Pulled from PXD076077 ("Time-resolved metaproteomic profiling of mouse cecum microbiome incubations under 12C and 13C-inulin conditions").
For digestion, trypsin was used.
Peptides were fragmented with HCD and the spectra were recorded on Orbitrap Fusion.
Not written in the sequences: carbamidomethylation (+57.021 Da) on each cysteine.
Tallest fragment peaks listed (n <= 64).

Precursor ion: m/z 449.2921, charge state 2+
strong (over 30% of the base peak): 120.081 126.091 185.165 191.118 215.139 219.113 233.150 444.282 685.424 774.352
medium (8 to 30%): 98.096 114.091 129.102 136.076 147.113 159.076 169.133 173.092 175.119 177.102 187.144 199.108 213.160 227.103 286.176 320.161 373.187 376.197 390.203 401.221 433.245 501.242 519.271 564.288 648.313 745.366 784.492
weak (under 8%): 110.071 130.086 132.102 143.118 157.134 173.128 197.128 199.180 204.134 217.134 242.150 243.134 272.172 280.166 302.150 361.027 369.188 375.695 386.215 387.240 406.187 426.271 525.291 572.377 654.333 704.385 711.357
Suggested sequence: IVGALPTVK (confident)
Mods: none; Elemental formula: C42H76N10O11; Theoretical neutral mass: 896.5695 Da; Matched intensity: 19%; Bond coverage: 4 of 8; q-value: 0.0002; Observed mass: 896.570 Da; Order not fixed by the main ion series: G3-L5, P6-V8
Assigned peaks:
129.102,y(1)-H2O
130.086,y(1)-NH3
147.113,y(1)
185.165,a(2)
213.160,b(2)
426.271,y(4)-H2O
444.282,y(4)
685.424,y(7)
784.492,y(8)